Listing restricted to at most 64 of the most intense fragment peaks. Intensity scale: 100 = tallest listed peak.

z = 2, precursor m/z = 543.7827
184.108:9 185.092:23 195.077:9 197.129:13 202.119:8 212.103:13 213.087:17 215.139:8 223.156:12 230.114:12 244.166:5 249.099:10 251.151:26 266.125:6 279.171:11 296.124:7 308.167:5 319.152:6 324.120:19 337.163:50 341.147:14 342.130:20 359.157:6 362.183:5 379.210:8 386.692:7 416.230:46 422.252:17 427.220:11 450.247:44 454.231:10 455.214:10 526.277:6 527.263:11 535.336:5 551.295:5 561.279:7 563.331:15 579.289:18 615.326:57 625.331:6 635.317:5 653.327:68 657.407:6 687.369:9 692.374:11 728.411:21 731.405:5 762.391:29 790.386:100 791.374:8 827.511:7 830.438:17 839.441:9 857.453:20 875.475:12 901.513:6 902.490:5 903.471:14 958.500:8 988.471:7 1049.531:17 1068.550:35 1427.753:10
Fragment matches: 279.171: y2 | 416.230: y3 | 615.326: y5 | 308.167: y5^2+ | 728.411: y6 | 857.453: y7 | 958.500: y8 | 230.114: b2 | 359.157: b3 | 526.277: y4-H2O | 527.263: y4-NH3 | 839.441: y7-H2O | 212.103: b2-H2O | 213.087: b2-NH3 | 341.147: b3-H2O | 342.130: b3-NH3 | 454.231: b4-H2O | 455.214: b4-NH3 | 653.327: b6-H2O | 790.386: b7-H2O | 791.374: b7-NH3 | 903.471: b8-H2O | 202.119: a2 | 223.156: int. HI-CO | 251.151: int. HI | 266.125: int. QH | 337.163: int. AQH | 379.210: int. QHI | 450.247: int. IAQH
Sequence: QTEIAQHIF
Reliability: 99%
Other possibilities: n/a
Chemical formula: C49H75N13O15
Theoretical neutral mass: 1085.5506 Da
Bonds covered: 6 of 8
Protein's organism: Saccharomyces cerevisiae
Precursor neutral mass: 1085.551 Da
Peptide ends: one end was not made by the enzyme

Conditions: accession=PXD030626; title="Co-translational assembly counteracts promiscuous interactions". Species: Saccharomyces cerevisiae. Cleavage enzyme: trypsin. Mass spectrometer: Orbitrap Fusion Lumos. These are deconvoluted peaks, so an ion of higher charge, the precursor included, can appear at its 1+ m/z.